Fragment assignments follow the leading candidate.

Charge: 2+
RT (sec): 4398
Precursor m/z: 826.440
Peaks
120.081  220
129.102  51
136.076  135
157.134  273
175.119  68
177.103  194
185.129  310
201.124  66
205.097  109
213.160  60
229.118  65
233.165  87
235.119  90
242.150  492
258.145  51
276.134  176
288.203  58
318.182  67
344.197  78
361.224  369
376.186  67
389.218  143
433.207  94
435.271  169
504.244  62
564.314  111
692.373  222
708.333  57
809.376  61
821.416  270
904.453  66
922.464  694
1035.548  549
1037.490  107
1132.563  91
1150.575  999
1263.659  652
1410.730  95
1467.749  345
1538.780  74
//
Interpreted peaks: 288.203 y2 +RI; 435.271 y3 +F; 564.314 y4 +E; 692.373 y5 +Q; 821.416 y6 +E; 922.464 y7 +T; 1035.548 y8 +L; 1150.575 y9 +D; 1263.659 y10 +L; 1410.730 y11 +F; 1467.749 y12 +G; 1538.780 y13 +A; 185.129 b2 +LA; 242.150 b3 +G; 389.218 b4 +F; 904.453 y7-H2O; 1132.563 y9-H2O; 157.134 a2; 361.224 a4; 177.103 int(GF-CO); 201.124 int(LD-CO); 205.097 int(GF); 229.118 int(LD); 276.134 int(AGF); 318.182 int(GFL); 376.186 int(FLD); 433.207 int(GFLD); 120.081 imm(F)
ID: LAGFLDLTEQEFRI 0.99
Modified residues: none; Formula: C76H118N18O23; Monoisotopic mass: 1650.8617 Da; Matched intensity: 89%; Protein match: Eukaryotic translation initiation factor 3 subunit L (EIF3L, Q9Y262); Location: 475-488; Protein's organism: Homo sapiens; Stretches of unproven order: R13-I14

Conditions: Sample from Homo sapiens. Sample details: clinical group: histologically normal; time: adult; material: monocytes; extract: basic reversed-phase peptide fractionation; method: basic reversed-phase fractionation, LTQ Orbitrap Elite; fraction: 02. The fragmentation method was HCD.